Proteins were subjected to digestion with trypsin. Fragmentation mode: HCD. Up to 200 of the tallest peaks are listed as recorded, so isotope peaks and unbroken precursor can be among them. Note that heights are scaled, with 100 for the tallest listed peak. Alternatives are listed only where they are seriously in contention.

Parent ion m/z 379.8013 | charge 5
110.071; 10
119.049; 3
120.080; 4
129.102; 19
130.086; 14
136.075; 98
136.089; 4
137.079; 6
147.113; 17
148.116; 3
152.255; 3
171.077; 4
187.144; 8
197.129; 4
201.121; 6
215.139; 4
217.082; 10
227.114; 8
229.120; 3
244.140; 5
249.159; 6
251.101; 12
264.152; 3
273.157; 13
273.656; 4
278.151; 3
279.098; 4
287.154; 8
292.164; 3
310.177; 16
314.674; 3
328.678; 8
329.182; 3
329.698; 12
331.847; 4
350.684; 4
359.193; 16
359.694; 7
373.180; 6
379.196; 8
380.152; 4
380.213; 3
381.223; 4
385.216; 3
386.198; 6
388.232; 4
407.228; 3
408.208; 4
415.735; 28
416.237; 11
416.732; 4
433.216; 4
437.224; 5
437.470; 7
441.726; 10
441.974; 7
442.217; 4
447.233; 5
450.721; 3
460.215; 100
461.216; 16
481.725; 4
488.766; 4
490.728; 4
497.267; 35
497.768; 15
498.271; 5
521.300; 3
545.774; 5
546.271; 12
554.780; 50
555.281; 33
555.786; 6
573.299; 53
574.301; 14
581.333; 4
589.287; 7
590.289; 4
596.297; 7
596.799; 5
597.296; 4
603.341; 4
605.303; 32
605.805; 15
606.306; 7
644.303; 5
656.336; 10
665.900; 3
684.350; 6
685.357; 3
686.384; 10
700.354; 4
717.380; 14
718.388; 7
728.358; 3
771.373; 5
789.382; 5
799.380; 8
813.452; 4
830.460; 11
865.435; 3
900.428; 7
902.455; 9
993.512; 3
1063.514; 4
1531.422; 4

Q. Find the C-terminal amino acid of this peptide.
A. Lysine, i.e. K.

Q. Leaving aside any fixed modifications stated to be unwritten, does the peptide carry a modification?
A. None to report.

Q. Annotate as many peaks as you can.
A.
460.215,int. SRTD
136.075,immonium Y
573.299,b5
554.780,y8²⁺
497.267,y7²⁺
555.281,y8²⁺ iso1
605.303,y9²⁺
415.735,y6²⁺
129.102,y1-H2O
147.113,y1
310.177,y2
359.193,y5²⁺
461.216,int. SRTD iso1
605.805,y9²⁺ iso1
497.768,y7²⁺ iso1
130.086,y1-NH3
717.380,y5
574.301,b5 iso1
546.271,y8-NH3²⁺
251.101,int. DY-CO
416.237,y6²⁺ iso1
830.460,y6
686.384,b6
217.082,int. TD
110.071,immonium H
902.455,b8
187.144,int. LT-CO
287.154,b5²⁺
606.306,y9²⁺ iso2
596.297,y9-H2O²⁺
359.694,y5²⁺ iso1
718.388,y5 iso1
555.786,y8²⁺ iso2
201.121,b2
373.180,int. RTD
137.079,immonium Y iso1
244.140,int. SR
596.799,y9-H2O²⁺ iso1
498.271,y7²⁺ iso2
447.233,y3
545.774,y8-H2O²⁺
215.139,int. LT
700.354,y5-NH3
279.098,int. DY
603.341,y4
331.847,y7³⁺
597.296,y9-H2O²⁺ iso2
197.129,int. LT-H2O
350.684,y5-NH3²⁺
408.208,int. NRH
292.164,y2-H2O
229.120,int. DL
407.228,y6-NH3²⁺
385.216,b7-H2O²⁺
278.151,b5-H2O²⁺
148.116,y1 iso1

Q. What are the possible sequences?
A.
* LSRTDLTDYLNRHYK (prob. 0.99)

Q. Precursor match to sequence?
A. The calculated m/z comes out at 379.8012, for an error of +0.2 ppm.

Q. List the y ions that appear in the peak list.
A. y1, y2, y3, y4, y5, y6, y7, y8 and y9.

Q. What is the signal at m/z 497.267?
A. Peak at m/z 497.267, assigned y7²⁺: the last 7 residues (YLNRHYK), charge 2+.

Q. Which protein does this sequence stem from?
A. Cytochrome b-c1 complex subunit 1, mitochondrial (Uqcrc1, Q9CZ13, Mus musculus), residues 211 to 225.